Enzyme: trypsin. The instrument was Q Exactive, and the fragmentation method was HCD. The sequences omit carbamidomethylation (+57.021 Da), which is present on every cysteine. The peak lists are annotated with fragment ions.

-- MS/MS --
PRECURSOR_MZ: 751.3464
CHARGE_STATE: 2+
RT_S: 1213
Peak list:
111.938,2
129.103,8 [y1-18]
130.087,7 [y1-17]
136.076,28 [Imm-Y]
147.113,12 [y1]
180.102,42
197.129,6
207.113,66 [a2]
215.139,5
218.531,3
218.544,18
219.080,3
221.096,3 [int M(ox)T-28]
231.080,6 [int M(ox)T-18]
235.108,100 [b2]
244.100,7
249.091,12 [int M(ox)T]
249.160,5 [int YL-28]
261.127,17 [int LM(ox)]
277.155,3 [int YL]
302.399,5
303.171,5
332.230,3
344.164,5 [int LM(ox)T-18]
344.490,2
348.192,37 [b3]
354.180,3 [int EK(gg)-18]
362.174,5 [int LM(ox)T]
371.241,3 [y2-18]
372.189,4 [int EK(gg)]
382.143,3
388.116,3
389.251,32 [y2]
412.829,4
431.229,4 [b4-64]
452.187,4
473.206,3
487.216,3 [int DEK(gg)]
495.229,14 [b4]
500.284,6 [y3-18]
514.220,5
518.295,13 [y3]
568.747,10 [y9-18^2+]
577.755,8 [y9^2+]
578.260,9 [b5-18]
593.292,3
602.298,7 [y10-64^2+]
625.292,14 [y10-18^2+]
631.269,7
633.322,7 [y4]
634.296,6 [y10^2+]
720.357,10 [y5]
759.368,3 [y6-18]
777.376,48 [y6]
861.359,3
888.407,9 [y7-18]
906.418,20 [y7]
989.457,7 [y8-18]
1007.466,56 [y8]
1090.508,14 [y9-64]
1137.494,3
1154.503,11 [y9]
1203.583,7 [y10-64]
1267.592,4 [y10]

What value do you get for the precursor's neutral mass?
Computed: 1500.678 Da. Method: (m/z − 1.00728) × 2.

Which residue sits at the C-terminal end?
The residue is lysine (K).

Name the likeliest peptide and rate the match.
AYLM(ox)TEGSDEK(gg)K
Probability: 99%

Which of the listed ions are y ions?
y1, y2, y3, y4, y5, y6, y7, y8, y9 and y10.

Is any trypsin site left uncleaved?
Zero missed sites.